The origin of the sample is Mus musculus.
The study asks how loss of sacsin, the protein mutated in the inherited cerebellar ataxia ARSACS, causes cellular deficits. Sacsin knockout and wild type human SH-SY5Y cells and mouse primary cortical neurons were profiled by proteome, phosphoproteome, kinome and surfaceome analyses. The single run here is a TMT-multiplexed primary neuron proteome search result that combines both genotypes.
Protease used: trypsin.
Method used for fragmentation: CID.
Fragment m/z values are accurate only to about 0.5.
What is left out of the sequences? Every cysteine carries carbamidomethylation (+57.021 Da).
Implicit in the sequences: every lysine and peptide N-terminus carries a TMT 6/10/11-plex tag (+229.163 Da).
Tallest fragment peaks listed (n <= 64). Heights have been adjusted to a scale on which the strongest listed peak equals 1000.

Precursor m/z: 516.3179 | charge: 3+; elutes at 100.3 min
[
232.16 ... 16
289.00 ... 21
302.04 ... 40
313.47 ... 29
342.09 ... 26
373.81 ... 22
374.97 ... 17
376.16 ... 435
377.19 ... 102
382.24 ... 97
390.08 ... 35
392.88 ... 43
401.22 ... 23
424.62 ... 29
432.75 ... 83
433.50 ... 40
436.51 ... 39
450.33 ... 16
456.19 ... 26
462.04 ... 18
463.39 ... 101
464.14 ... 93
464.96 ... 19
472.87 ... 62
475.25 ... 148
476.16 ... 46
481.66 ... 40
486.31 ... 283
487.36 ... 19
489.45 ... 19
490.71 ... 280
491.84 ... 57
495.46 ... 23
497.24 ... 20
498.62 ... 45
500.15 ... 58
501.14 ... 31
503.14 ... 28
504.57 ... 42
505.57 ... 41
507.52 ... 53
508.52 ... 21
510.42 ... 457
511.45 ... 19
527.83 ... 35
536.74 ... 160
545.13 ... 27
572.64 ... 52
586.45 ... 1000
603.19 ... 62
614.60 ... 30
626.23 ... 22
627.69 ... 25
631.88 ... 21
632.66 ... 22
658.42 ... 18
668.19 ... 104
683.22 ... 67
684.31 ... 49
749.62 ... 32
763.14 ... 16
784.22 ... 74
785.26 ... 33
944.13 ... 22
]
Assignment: LNLLTCQVK
Confidence in the match: 99%
Competing matches: none close
Theoretical neutral mass: 1545.9318 Da
Precursor mass error: +0.0 ppm
Explained intensity: 55%
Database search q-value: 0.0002
Precursor neutral mass: 1545.932 Da
Explained peaks:
586.45  b8++
510.42  precursor-H2O+++
376.16  y1+
536.74  b7++ or y7-H2O++
475.25  y2+
377.19  y1+ isotope
382.24  y4++
432.75  y5++
784.22  b5+
683.22  b4+
603.19  y3+
476.16  y2+ isotope
785.26  b5+ isotope